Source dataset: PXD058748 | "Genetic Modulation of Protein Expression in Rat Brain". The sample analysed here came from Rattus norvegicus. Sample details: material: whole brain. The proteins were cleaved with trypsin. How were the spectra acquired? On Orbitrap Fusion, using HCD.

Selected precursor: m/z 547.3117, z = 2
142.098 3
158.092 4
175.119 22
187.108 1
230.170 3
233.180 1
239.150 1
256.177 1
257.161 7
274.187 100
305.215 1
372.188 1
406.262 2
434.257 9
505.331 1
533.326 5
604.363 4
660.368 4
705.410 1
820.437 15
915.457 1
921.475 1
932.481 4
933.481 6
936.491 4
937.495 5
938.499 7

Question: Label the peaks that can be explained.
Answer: 175.119 (y1 +R), 274.187 (y2 +V), 660.368 (y6), 434.257 (b1 +[TMTpro]-E), 533.326 (b2 +V), 604.363 (b3 +A), 705.410 (b4 +T), 820.437 (b5 +D), 158.092 (y1-NH3), 256.177 (y2-H2O), 257.161 (y2-NH3), 372.188 (y3-NH3), 406.262 (a1), 505.331 (a2), 305.215 (tag ion)

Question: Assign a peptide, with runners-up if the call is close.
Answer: [TMTpro]-EVATDVR, confident

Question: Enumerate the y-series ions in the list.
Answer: y1, y2 and y6.

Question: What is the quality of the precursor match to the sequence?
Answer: The calculated m/z is 547.3123, so the error is -1.0 ppm.